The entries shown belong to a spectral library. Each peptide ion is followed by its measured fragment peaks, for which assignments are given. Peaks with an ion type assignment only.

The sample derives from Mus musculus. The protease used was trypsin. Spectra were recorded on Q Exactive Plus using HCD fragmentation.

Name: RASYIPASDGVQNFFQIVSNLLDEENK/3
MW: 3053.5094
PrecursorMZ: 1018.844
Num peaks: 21
228.133 31 internal VQ
242.150 9 internal QI
244.092 17 internal EN
261.157 9 y2
519.242 10 y4
527.248 20 internal PASDGV
563.329 24 a5
591.325 100 b5
634.262 33 y5
680.329 10 b13²⁺
747.349 22 y6
753.872 24 b14²⁺
961.481 22 b9
1061.513 41 y9
1117.565 25 b11
1160.577 59 y10
1245.602 18 b12
1273.667 20 y11
1359.657 17 b13
1506.725 10 b14
1548.786 17 y13
Confidence: almost certain

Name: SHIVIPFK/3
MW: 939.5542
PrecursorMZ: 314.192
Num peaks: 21
70.066 35 immonium P
72.081 12 immonium V
84.081 11 immonium K-NH3
86.097 100 immonium L/I
110.071 5 immonium H
120.081 11 immonium F
129.102 12 y1-H2O
130.086 9 y1-NH3
147.113 19 y1
196.120 8 y3²⁺
217.133 21 internal PF-CO
225.098 35 b2
245.128 9 internal PF
251.149 3 internal HI
276.170 3 y2-H2O
294.181 17 y2
320.172 2 b3-H2O
338.181 52 b3
391.233 19 y3
409.254 3 a4
437.250 19 b4
Confidence: almost certain

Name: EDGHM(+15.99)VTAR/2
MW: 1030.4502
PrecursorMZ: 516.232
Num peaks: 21
84.045 13 immonium E-H2O
102.056 13 a1
110.072 50 immonium H
112.087 6 immonium R-NH3
158.092 10 y1-NH3
175.119 56 y1
246.156 14 y2
333.687 56 y6-CH4SO²⁺
347.204 31 y3
362.199 33 y7-CH4SO²⁺
365.687 13 y6²⁺
394.196 27 y7²⁺
411.163 10 a4
421.147 29 b4-H2O
439.158 11 b4
446.271 48 y4
484.233 39 parent-CH4SO²⁺
507.230 74 parent-H2O²⁺
529.310 100 y5-CH4SO
568.174 7 b5-H2O
593.306 30 y5
Confidence: almost certain